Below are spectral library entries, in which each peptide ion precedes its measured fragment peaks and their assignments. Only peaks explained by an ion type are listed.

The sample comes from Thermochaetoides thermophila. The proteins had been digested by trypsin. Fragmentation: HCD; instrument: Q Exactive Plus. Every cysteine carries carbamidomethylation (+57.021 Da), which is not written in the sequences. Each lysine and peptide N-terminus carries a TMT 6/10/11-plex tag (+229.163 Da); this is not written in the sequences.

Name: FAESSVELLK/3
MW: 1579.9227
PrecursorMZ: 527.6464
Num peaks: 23
102.05 9 imm E
229.12 5 VE internal
230.17 11 whole tag
245.18 4 y2++
376.27 100 y1+
377.24 3 b1+
448.27 10 b2+
489.36 92 y2+
577.32 15 b3+
602.44 40 y3+
646.34 9 b4-H2O+
664.35 15 b4+
713.48 10 y4-H2O+
723.39 7 a5+
731.49 34 y4+
733.37 49 b5-H2O+
751.38 68 b5+
822.45 7 a6+
832.44 10 b6-H2O+
850.45 31 b6+
951.50 4 a7+
979.49 66 b7+
1092.58 8 b8+
How sure: near certain, 99%

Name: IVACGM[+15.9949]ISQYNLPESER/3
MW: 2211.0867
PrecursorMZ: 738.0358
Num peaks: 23
136.08 12 imm Y
175.12 15 y1+
216.10 9 SQ internal
230.17 20 whole tag
343.25 10 b1+
391.19 14 y3+
442.32 17 b2+
513.36 18 b3+
600.26 12 y5-NH3+
617.29 100 y5+
673.39 17 b4+
730.42 80 b5+
813.45 20 b6-CH4SO+
827.39 7 y7-NH3+
844.41 50 y7+
877.45 77 b6+
926.54 8 b7-CH4SO+
990.54 15 b7+
1007.48 55 y8+
1077.56 8 b8+
1118.51 11 y9-NH3+
1135.54 25 y9+
1222.57 37 y10+
How sure: near certain, 99%

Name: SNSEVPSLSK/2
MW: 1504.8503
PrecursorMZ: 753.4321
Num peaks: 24
230.17 48 whole tag
289.21 3 a1+
317.20 8 b1+
376.27 15 y1+
431.24 7 b2+
463.31 13 y2+
490.28 4 a3+
518.28 6 b3+
576.39 8 y3+
619.32 10 a4+
647.32 59 b4+
663.42 5 y4+
718.39 15 a5+
744.43 18 p-H2O++
744.92 29 p-NH3++
746.39 63 b5+
760.47 100 y5+
859.54 19 y6+
930.47 6 b7+
988.59 6 y7+
1043.56 7 b8+
1075.62 6 y8+
1130.58 4 b9+
1189.66 8 y9+
How sure: near certain, 99%